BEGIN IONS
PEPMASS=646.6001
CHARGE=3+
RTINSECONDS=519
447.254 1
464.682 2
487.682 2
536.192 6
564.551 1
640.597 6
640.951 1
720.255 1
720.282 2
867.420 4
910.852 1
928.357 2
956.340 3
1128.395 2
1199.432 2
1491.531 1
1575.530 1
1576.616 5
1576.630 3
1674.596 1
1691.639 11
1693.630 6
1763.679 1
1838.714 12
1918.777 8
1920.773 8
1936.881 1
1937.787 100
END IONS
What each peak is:
y5 447.254
b8^2 536.192
y15^3 564.551
precursor-H2O^3 640.597
y13^2 720.282
y9 867.420
y16-H2O^2 910.852
a7 928.357
b7 956.340
b9 1128.395
b10 1199.432
b12 1491.531
y14 1576.630
b15-H2O 1674.596
y15 1691.639
y16 1838.714
precursor 1937.787
Rank 1: VFDHC[Carbamidomethyl]C[Carbamidomethyl]HN[Deamidated]GAYEGSGVK
Reliability: almost certain, 98%
Modifications: carbamidomethylation on C5, carbamidomethylation on C6 and deamidation on N8
Precursor error: -2.5 ppm
Matched intensity: 81%
Cleavages seen: 9 of 16
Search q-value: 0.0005
Source protein: DUF362 domain-containing protein (Amuc_0961, B2UQQ8)
Position in protein: 92-108
Taxon: Akkermansia muciniphila

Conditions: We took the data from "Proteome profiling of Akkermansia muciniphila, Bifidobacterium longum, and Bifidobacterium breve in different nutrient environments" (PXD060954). Sample: Akkermansia muciniphila ATCC BAA-835. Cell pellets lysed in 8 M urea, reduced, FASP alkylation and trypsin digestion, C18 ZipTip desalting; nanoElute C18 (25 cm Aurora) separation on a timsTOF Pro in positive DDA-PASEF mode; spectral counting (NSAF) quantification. Experimental condition: strain: ATCC BAA-835; treatment: monoculture; medium: BHI base medium; material: cell pellet; time: 24 h. The protease here was trypsin. Tandem mass spectra were obtained on timsTOF Pro.